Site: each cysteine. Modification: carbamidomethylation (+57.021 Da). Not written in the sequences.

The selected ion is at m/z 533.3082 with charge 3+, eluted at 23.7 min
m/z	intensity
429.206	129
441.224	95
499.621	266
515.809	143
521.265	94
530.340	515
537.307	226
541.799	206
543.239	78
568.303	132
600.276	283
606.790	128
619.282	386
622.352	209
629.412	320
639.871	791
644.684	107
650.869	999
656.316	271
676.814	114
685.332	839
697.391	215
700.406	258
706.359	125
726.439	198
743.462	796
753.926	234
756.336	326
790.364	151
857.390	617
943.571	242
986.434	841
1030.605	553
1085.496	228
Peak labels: y4 at 530.340; y5 +V at 629.412; y6 +N at 743.462; y8 +SL at 943.571; y9 +S at 1030.605; y9²⁺ at 515.809; y12²⁺ +GGV at 622.352; y13²⁺ +G at 650.869; y14²⁺ +V at 700.406; y15³⁺ +P at 499.621; b7 at 568.303; y6-NH3 at 726.439
Potential peptides:
1. TPVGGGVSSLNVNLRK 0.99
Modifications: none; Molecular formula: C68H120N22O22; Monoisotopic mass: 1596.8948 Da; Matched intensity: 42%; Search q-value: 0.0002; Measured neutral mass: 1596.903 Da; Order not shown by the fragments: G5-V7, S9-L10, N13-K16
Further peaks fit a co-eluting peptide: ILGLNVETHSENNR, 3+, precursor 532.61. Ions: y5 at 619.282; y6 at 756.336; y7 at 857.390; y8 at 986.434; y9 at 1085.496

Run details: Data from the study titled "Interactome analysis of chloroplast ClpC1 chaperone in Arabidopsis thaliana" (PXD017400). The sample originates from Arabidopsis thaliana. Sample details: material: rosette leaf, StrepTactin affinity eluate. Digestion enzyme: trypsin. The experiment used Q Exactive as its mass spectrometer.